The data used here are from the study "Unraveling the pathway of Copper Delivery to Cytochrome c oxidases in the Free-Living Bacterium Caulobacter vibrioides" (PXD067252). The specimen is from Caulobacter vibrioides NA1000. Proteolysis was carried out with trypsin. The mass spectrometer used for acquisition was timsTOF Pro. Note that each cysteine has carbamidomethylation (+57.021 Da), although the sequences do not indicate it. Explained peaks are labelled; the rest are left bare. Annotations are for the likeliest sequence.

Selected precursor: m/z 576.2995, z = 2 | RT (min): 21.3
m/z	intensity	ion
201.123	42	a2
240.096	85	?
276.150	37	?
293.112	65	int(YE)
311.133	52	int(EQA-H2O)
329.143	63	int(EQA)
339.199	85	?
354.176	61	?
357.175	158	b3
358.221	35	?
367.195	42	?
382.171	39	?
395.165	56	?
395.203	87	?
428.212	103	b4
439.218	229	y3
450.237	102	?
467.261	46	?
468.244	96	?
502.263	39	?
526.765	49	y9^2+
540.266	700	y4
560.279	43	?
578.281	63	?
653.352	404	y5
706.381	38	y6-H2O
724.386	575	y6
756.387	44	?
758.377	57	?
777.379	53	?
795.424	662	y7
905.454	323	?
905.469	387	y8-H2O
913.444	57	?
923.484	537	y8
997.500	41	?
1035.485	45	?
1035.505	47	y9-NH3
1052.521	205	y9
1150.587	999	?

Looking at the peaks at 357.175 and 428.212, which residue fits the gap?
The peaks are 71.037 apart, matching alanine (A) with residue mass 71.037.

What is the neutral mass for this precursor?
That works out to 1150.584 Da: (m/z − 1.00728) × 2.

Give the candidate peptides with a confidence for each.
VEQAAITYEK
ID confidence: very high, 99%

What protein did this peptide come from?
Outer membrane protein oprM (CCNA_03299, A0A0H3CB93), residues 392 to 401.

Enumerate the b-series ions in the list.
b3 and b4.

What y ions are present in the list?
y3, y4, y5, y6, y7, y8 and y9.

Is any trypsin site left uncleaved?
None were missed.